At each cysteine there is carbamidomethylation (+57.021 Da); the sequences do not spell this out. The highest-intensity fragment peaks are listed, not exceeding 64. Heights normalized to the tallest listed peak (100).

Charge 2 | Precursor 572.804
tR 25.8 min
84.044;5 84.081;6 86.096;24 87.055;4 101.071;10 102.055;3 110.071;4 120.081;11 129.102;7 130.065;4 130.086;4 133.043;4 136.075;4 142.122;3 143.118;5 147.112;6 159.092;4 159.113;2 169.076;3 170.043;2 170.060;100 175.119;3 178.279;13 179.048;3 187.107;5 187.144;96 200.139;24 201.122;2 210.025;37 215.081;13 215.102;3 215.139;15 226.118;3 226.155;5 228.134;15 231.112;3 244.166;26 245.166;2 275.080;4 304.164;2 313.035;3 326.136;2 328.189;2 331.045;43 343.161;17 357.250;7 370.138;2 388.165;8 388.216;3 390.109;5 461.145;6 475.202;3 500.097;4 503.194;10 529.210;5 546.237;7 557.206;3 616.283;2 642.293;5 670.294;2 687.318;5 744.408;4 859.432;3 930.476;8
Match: TLADCNLLPK - very likely
Modified residues: only the fixed ones
Intensity explained: 38%
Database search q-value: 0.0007
Precursor neutral mass: 1143.593 Da
Peak annotations: 84.081 K-NH3 immonium | 86.096 L/I immonium | 87.055 N immonium | 129.102 y1-H2O | 130.086 y1-NH3 | 133.043 C(cam) immonium | 147.112 y1 | 187.144 a2 | 215.139 b2 | 226.155 y2-H2O | 244.166 y2 | 357.250 y3 | 388.165 int(CNL) | 390.109 int(DCN) | 461.145 int(ADCN) | 503.194 int(DCNL) | 744.408 y6 | 859.432 y7 | 930.476 y8

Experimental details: Sample: Homo sapiens. The study asks how leader and follower cell subpopulations, isolated from a collectively invading cancer cell population by image-guided selection (SaGA), communicate during cooperative invasion. Conditioned media from the two subpopulations were compared by label-free proteomics to define differences in their secreted proteins. Experimental condition: material: conditioned medium; strain: leader subpopulation. Protein cleavage by trypsin. Mass spectrometer: Thermo Orbitrap Fusion Lumos Tribrid. Fragmentation method: HCD.